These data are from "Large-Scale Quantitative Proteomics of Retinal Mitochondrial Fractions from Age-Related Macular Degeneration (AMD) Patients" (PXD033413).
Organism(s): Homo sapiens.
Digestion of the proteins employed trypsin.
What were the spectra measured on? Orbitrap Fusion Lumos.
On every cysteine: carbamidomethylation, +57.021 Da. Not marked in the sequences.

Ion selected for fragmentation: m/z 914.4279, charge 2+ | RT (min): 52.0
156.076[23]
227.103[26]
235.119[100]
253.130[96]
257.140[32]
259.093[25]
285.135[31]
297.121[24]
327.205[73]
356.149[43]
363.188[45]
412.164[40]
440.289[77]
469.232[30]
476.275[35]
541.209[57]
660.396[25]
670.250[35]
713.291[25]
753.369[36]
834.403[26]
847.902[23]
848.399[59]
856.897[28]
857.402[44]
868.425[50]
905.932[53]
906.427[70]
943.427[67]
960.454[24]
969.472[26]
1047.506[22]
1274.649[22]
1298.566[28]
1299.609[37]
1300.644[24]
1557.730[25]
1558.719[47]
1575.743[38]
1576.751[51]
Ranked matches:
* QGGASQSDKTPEELFHP (highly likely, 90%)
Mods: none
Formula: C78H118N22O29
Monoisotopic mass: 1826.8435 Da
Precursor mass error: -1.2 ppm
Matched intensity: 74%
Cleavages seen: 5 of 16
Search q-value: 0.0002
Measured neutral mass: 1826.841 Da
Termini: one end was not made by the enzyme
Residues whose order the peaks leave open: Q1-Q6, S7-K9, P11-F15
Peak annotations:
ion	m/z
internal-PE	227.103
y2-H2O	235.119
y2	253.130
internal-FH-CO	257.140
internal-EE	259.093
internal-FH	285.135
b4-NH3	297.121
internal-KTP	327.205
internal-PEE	356.149
internal-PEEL	469.232
b8-H2O	713.291
y6-H2O	753.369
b16-H2O++	847.902
b16-NH3++	848.399
b16++	856.897
b16++ 13C	857.402
y7	868.425
precursor-NH3++	905.932
precursor-NH3++ 13C	906.427
b10-NH3	943.427
b10	960.454
y8	969.472
b13-NH3	1298.566
y11	1299.609
b15-H2O	1557.730
b15-NH3	1558.719
b15	1575.743
b15 13C	1576.751